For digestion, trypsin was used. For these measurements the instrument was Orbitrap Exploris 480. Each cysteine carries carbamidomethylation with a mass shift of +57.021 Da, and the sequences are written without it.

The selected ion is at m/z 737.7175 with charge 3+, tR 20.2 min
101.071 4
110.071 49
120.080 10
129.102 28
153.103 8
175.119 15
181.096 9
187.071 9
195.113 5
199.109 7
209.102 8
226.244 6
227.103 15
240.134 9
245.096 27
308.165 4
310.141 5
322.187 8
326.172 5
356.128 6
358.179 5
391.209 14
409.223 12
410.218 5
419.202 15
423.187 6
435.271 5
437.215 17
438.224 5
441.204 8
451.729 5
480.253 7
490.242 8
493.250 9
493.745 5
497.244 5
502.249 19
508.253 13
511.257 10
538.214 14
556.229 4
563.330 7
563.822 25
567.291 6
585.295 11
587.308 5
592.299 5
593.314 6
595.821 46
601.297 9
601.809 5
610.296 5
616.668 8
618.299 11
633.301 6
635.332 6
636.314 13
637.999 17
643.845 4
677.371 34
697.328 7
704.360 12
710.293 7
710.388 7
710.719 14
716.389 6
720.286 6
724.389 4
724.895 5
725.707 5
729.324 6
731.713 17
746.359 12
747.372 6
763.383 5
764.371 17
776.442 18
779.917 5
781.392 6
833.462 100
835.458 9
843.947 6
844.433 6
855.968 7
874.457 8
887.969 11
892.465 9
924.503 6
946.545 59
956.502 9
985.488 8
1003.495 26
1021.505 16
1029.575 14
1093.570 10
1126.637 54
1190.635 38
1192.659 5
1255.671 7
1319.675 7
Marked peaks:
175.119  y1
322.187  y2
435.271  y3
563.330  y4
677.371  y5
776.442  y6
833.462  y7
946.545  y8
1190.635  y10
595.821  y10 2+
1319.675  y11
724.389  y12 2+
887.969  y15 2+
956.502  y16 2+
637.999  y16 3+
187.071  b2
437.215  b4
508.253  b5
636.314  b6
764.371  b7
892.465  b8
1021.505  b9
511.257  b9 2+
633.301  b11 2+
1126.637  y10-CH4SO
563.822  y10-CH4SO 2+
587.308  y10-NH3 2+
1255.671  y11-CH4SO
855.968  y15-CH4SO 2+
924.503  y16-CH4SO 2+
419.202  b4-H2O
490.242  b5-H2O
618.299  b6-H2O
746.359  b7-H2O
874.457  b8-H2O
438.224  b8-NH3 2+
1003.495  b9-H2O
502.249  b9-H2O 2+
409.223  a4
480.253  a5
731.713  precursor-H2O 3+
199.109  internal-EP-CO
209.102  internal-HA
227.103  internal-EP
245.096  internal-PM[Oxidation]
358.179  internal-PM[Oxidation]I
101.071  immonium Q
110.071  immonium H
120.080  immonium F
724.895  y12 2+ 13C
Likeliest peptide: EGIHAQQKEPM[Oxidation]IGVNQLFR
Assignment confidence: firm
Mods: oxidation on M11
Formula: C96H155N29O29S
Monoisotopic mass: 2210.1266 Da
Bonds covered: 16 of 18
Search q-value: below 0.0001
Measured neutral mass: 2210.131 Da
Order not shown by the fragments: E1-G2, P10-M11